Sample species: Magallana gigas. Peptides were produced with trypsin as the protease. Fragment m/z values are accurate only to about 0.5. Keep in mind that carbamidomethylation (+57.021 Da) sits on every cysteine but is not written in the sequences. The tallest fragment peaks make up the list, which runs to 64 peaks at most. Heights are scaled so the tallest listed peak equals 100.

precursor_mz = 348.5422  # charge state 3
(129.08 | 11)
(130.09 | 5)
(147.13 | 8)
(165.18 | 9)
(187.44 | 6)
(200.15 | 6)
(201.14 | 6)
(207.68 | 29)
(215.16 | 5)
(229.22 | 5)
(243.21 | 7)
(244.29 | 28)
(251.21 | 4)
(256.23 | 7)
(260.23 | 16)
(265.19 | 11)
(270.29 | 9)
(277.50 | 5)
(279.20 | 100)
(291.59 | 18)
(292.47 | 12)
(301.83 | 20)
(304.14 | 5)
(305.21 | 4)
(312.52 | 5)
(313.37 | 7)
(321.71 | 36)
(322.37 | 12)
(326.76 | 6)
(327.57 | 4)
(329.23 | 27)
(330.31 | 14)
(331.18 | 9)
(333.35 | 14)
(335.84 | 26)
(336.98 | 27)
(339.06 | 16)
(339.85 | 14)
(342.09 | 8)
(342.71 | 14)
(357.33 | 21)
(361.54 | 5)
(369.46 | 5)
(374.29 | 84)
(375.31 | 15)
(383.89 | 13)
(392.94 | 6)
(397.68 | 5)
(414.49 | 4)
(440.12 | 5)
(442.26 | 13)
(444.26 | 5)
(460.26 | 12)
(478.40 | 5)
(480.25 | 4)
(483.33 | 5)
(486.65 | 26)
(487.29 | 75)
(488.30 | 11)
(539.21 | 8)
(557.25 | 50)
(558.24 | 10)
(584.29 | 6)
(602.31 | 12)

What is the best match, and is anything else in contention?
AKELDINLK (99%)

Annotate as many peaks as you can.
mz,ion
129.08,y1-H2O
147.13,y1
165.18,b3^2+
200.15,b2
243.21,y2-NH3
244.29,y4^2+
260.23,y2
270.29,b5-H2O^2+
279.20,b5^2+
301.83,y5^2+
329.23,b3
335.84,b6^2+
342.71,p-H2O^3+
374.29,y3
375.31,y3 M+1
383.89,b7-H2O^2+
442.26,b4
487.29,y4
488.30,y4 M+1
557.25,b5
558.24,b5 M+1
602.31,y5